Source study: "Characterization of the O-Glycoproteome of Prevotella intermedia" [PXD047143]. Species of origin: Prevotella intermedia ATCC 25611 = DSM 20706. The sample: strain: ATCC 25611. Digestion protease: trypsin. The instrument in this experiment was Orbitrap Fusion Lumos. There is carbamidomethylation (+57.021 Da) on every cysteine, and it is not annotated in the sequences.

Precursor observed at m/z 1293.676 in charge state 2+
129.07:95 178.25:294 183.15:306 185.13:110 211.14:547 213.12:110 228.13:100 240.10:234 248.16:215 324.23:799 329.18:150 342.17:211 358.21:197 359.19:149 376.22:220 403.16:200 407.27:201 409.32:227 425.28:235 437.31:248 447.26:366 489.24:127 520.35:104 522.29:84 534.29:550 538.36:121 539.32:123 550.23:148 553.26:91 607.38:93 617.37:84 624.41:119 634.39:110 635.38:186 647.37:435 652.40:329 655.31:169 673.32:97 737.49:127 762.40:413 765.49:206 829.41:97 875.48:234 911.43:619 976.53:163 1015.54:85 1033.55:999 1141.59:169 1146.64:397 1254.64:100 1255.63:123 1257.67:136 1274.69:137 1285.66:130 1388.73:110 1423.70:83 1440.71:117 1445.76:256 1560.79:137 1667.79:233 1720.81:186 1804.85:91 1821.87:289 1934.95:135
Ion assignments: y2 = 248.16, y3 = 376.22, y4 = 447.26, y5 = 534.29, y6 = 647.37, y7 = 762.40, y8 = 875.48, y9 = 976.53, y10 = 1033.55, y11 = 1146.64, y12 = 1274.69, y13 = 1388.73, y14 = 1445.76, y15 = 1560.79, y16 = 1720.81, y17 = 1821.87, y18 = 1934.95, b2 = 211.14, b3 = 324.23, b4 = 437.31, b5 = 538.36, b6 = 652.40, b7 = 765.49, b10 = 1141.59, b13 = 1440.71, y3-H2O = 358.21, y3-NH3 = 359.19, y10-H2O = 1015.54, y12-NH3 = 1257.67, y17-NH3 = 1804.85, b5-H2O = 520.35, b6-H2O = 634.39, b6-NH3 = 635.38, b13-NH3 = 1423.70, a2 = 183.15, a4 = 409.32, a6 = 624.41, a7 = 737.49, int(NL) = 228.13, int(LTN) = 329.18, int(PLLT) = 425.28, int(PLLTN) = 539.32
Sequences that fit:
* LPLLTNLTCDGNQIGTLDLSAQTK | 0.99
Mods: only the fixed ones | Explained intensity: 74% | Cleavages seen: 21 of 23 | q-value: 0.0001 | Measured neutral mass: 2585.337 Da